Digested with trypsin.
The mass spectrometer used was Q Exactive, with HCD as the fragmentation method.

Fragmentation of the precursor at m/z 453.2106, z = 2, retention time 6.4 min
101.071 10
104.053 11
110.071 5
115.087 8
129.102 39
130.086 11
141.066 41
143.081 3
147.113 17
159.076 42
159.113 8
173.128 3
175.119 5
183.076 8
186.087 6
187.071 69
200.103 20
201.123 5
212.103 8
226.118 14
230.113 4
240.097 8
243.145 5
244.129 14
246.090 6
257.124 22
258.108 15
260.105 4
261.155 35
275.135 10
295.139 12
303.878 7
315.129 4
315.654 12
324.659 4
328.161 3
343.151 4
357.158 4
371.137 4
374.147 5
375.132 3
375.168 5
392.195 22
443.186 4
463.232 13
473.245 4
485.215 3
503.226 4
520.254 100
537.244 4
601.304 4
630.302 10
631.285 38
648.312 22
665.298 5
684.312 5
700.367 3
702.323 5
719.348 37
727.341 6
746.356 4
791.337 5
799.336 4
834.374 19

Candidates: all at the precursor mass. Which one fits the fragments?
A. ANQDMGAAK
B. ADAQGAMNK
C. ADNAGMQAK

ADAQGAMNK, choice B. Matched fragment ions of the b and y series: 3 for A, 12 for B and 4 for C.

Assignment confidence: confident
Peak annotations:
101.071 → imm Q
104.053 → imm M
129.102 → y1-H2O
130.086 → y1-NH3
147.113 → y1
159.076 → a2
186.087 → int(QG)
187.071 → b2
200.103 → int(AQ)
230.113 → a3
240.097 → b3-H2O
243.145 → y2-H2O
244.129 → y2-NH3
246.090 → int(MN)
257.124 → int(AQG)
258.108 → b3
260.105 → int(GAM)
261.155 → y2
315.129 → int(DAQ)
324.659 → y6²⁺
328.161 → int(AQGA)
374.147 → int(GAMN)
375.168 → y3-NH3
392.195 → y3
443.186 → b5
463.232 → y4
503.226 → y5-NH3
520.254 → y5
631.285 → y6-NH3
648.312 → y6
702.323 → y7-NH3
719.348 → y7
834.374 → y8